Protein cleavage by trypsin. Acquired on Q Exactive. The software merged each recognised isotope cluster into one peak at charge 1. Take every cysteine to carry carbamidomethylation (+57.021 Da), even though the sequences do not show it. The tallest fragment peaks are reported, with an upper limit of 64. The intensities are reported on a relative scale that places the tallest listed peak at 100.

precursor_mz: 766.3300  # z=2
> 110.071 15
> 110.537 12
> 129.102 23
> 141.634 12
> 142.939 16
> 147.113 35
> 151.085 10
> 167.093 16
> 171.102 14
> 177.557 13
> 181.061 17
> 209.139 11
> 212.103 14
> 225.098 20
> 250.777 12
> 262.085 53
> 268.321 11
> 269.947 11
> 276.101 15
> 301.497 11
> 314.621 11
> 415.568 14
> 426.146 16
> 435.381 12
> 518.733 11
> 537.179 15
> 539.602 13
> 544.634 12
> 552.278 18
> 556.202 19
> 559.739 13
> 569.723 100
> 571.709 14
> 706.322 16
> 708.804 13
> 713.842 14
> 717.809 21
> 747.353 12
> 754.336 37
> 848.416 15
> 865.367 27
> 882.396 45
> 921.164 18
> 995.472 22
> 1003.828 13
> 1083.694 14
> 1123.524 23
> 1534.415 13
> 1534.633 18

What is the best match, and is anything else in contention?
NM(ox)M(ox)QIQSDNQYK (99%)

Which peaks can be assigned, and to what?
129.10: y1-18; 147.11: y1; 262.09: b2; 537.18: b4; 552.28: y4; 754.34: y6; 882.40: y7; 995.47: y8; 1123.52: y9